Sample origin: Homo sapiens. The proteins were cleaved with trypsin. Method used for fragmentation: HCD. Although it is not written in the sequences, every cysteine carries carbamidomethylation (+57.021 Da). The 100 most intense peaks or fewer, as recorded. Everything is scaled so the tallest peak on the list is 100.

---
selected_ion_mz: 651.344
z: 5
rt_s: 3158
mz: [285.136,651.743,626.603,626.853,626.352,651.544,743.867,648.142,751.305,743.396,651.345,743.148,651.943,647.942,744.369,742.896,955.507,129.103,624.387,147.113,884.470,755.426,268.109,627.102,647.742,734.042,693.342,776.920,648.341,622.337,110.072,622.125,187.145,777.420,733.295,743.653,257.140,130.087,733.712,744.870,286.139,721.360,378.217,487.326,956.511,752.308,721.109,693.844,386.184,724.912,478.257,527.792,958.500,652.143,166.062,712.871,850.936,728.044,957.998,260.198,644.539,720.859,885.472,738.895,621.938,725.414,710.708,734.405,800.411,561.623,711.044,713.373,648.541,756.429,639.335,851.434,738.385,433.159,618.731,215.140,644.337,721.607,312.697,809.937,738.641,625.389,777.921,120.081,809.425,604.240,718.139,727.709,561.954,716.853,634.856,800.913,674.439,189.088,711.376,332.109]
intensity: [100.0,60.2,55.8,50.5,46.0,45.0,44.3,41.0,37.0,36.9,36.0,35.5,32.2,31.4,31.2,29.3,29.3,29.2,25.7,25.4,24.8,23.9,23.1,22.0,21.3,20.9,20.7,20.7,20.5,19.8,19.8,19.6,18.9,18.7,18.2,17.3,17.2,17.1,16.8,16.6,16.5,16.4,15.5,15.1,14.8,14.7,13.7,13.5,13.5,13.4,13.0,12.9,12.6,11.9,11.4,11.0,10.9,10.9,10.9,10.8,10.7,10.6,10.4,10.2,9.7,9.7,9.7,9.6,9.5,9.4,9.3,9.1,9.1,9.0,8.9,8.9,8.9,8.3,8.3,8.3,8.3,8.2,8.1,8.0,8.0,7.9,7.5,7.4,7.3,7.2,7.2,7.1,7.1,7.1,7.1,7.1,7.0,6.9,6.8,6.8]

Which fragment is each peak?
[(147.113, "y1 +K"), (260.198, "y2 +L"), (187.145, "y3++ +I"), (487.326, "y4 +N"), (624.387, "y5 +H"), (312.697, "y5++"), (755.426, "y6 +M"), (378.217, "y6++"), (884.470, "y7 +E"), (955.507, "y8 +A"), (478.257, "y8++"), (527.792, "y9++ +V"), (693.342, "y12++ +SED"), (743.867, "y13++ +T"), (800.411, "y14++ +I"), (850.936, "y15++ +T"), (285.136, "b2 +FH"), (386.184, "b3 +T"), (751.305, "b6 +SYD"), (712.871, "b11++"), (776.920, "b12++ +K"), (733.712, "b18+++"), (129.103, "y1-H2O"), (130.087, "y1-NH3"), (733.295, "b6-H2O"), (257.140, "a2"), (647.742, "precursor-H2O^5"), (647.942, "precursor-NH3^5"), (651.345, "precursor^5"), (189.088, "int TS"), (215.140, "int TI"), (286.139, "int DVA"), (332.109, "int SED"), (433.159, "int TSED"), (110.072, "immonium H"), (120.081, "immonium F"), (625.389, "y5 iso1"), (648.142, "precursor-NH3^5 iso1"), (648.341, "precursor-NH3^5 iso2"), (648.541, "precursor-NH3^5 iso3"), (651.544, "precursor^5 iso1"), (651.743, "precursor^5 iso2"), (651.943, "precursor^5 iso3"), (693.844, "y12++ iso1"), (713.373, "b11++ iso1"), (734.042, "b18+++ iso1"), (744.369, "y13++ iso1"), (744.870, "y13++ iso2"), (752.308, "b6 iso1"), (756.429, "y6 iso1"), (777.420, "b12++ iso1"), (777.921, "b12++ iso2"), (800.913, "y14++ iso1"), (851.434, "y15++ iso1"), (885.472, "y7 iso1"), (956.511, "y8 iso1")]

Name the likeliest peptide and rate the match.
FHTSYDKRYIIKTITSEDVAEMHNILK
Estimated confidence: 0.99
Lower-ranked matches: none